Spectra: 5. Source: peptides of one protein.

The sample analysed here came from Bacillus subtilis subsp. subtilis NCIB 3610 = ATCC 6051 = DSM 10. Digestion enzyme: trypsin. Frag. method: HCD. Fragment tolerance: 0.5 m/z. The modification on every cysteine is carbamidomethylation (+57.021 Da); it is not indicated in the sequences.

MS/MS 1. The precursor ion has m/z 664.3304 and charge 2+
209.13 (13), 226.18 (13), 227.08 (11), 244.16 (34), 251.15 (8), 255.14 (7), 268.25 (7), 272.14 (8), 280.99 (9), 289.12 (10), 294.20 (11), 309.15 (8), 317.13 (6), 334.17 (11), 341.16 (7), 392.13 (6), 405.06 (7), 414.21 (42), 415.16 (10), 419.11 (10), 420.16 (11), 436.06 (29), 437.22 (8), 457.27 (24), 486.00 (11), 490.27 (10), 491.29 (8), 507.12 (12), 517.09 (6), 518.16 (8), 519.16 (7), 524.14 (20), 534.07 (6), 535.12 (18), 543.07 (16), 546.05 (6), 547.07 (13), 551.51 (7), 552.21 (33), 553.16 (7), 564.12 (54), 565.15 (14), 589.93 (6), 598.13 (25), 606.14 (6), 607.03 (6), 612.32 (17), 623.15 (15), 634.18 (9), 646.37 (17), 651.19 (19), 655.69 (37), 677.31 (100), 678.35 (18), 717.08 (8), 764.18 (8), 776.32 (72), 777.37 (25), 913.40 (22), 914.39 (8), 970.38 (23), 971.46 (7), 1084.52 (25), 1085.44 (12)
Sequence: DQNGHVIQFNR (0.99)
Annotation:
ion	m/z
b2	244.16
y2-NH3	272.14
y2	289.12
b3-NH3	341.16
y3-NH3	419.11
y3	436.06
y3 M+1	437.22
y7++	457.27
a5	524.14
b5-H2O	534.07
b5-NH3	535.12
b5	552.21
b5 M+1	553.16
y4	564.12
y4 M+1	565.15
b6-NH3	634.18
b6	651.19
precursor-H2O++	655.69
y5	677.31
y5 M+1	678.35
b7	764.18
y6	776.32
y6 M+1	777.37
y7	913.40
y7 M+1	914.39
y8	970.38
y8 M+1	971.46
y9	1084.52
y9 M+1	1085.44

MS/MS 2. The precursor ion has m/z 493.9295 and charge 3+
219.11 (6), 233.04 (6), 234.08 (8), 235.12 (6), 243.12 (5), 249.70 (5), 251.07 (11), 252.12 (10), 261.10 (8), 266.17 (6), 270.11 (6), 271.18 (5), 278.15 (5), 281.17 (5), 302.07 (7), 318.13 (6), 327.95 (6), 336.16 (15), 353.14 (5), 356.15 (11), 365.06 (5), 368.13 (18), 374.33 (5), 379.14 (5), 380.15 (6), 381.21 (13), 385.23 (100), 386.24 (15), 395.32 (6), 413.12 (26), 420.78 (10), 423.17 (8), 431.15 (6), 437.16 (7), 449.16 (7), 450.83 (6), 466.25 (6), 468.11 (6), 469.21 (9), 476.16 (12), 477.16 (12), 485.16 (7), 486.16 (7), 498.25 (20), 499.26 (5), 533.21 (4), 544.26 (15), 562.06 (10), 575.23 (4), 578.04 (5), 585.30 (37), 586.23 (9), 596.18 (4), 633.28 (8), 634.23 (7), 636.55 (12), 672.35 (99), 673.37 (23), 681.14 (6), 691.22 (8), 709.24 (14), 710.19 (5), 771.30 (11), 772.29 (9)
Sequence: EMLGMFVSSLPIR (0.99)
Annotation:
ion	m/z
a2	233.04
b2	261.10
y2-H2O	270.11
b3-H2O	356.15
y3-NH3	368.13
y3	385.23
b4-H2O	413.12
b4	431.15
y4	498.25
y4 M+1	499.26
b5-H2O	544.26
b5	562.06
y5	585.30
y5 M+1	586.23
y6	672.35
y6 M+1	673.37
b6-H2O	691.22
b6	709.24
b6 M+1	710.19
y7	771.30

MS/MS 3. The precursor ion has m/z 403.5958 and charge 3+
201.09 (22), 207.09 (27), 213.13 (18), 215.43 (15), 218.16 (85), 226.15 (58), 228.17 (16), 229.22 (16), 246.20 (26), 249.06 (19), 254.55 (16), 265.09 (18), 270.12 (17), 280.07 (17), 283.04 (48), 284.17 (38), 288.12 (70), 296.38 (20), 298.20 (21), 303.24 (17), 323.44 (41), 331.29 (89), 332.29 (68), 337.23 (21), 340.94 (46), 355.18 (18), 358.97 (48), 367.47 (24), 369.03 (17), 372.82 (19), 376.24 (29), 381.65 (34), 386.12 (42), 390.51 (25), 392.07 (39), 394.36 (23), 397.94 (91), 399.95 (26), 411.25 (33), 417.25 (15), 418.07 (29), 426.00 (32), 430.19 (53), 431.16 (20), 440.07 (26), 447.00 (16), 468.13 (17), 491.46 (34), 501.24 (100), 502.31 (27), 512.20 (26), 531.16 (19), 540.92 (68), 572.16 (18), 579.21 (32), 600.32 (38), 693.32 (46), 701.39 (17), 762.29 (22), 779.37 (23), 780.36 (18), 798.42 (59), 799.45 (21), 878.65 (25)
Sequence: KGPKPTVAVLAK (0.99)
Annotation:
ion	m/z
y2	218.16
b3-H2O	265.09
b3	283.04
y3 or b10+++	331.29
y8++	399.95
b4	411.25
y4	430.19
y4 M+1	431.16
y5	501.24
y5 M+1	502.31
y10++	512.20
y11++	540.92
y6	600.32
y7	701.39
b8	779.37
y8	798.42
y8 M+1	799.45

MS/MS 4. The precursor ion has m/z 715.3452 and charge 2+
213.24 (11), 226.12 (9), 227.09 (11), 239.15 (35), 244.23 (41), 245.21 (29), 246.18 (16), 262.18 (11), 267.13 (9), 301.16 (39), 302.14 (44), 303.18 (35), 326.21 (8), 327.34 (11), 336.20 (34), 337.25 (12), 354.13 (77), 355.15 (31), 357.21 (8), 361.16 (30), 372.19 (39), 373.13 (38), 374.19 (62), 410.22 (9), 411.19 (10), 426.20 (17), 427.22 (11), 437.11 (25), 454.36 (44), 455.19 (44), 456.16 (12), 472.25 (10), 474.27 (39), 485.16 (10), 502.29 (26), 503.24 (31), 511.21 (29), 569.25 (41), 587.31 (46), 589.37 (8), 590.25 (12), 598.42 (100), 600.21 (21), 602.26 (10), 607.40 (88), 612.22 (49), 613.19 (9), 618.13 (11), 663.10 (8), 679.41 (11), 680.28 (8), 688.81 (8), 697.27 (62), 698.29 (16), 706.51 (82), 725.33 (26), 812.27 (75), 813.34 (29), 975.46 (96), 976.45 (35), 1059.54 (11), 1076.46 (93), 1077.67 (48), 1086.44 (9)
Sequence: SEHTYSLTHAQR (0.99)
Annotation:
ion	m/z
y2	303.18
a3	326.21
b3-H2O	336.20
b3	354.13
y3-NH3	357.21
y3	374.19
b4-H2O	437.11
b4	455.19
b4 M+1	456.16
y4	511.21
a5	590.25
b5-H2O	600.21
y10++	607.40
y5	612.22
y5 M+1	613.19
b5	618.13
precursor-H2O++	706.51
y6	725.33
y7	812.27
y7 M+1	813.34
y8	975.46
y8 M+1	976.45
y9-NH3	1059.54
y9	1076.46

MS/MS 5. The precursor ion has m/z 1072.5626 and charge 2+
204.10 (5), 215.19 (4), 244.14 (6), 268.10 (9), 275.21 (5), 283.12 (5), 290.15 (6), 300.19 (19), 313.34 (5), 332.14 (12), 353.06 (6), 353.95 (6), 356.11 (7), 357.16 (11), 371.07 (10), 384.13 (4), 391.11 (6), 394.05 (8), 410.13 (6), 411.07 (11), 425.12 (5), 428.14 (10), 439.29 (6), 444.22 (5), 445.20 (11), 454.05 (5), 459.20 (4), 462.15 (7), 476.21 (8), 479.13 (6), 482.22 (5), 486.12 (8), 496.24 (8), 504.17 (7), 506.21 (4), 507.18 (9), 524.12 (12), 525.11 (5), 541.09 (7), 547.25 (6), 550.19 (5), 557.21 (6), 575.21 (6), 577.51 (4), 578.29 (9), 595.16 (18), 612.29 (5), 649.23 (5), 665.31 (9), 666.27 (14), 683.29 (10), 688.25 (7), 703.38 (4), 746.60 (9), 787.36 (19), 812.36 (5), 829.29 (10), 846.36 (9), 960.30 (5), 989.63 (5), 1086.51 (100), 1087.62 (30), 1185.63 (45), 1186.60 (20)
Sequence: NGQAGLAAYIVPSDVNTNALR (0.99)
Annotation:
ion	m/z
b3-NH3	283.12
b3	300.19
b4-H2O	353.06
b4	371.07
b5-H2O	410.13
b5-NH3	411.07
b5	428.14
b6-NH3	524.12
b6-NH3 M+1	525.11
b6	541.09
y5-NH3	557.21
b7-NH3	595.16
b7	612.29
b8-H2O	665.31
b8-NH3	666.27
b8	683.29
y6	688.25
y7	787.36
b9-NH3	829.29
b9	846.36
y10	1086.51
y10 M+1	1087.62
y11	1185.63
y11 M+1	1186.60

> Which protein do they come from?
Plipastatin synthase subunit A (ppsA, P39845).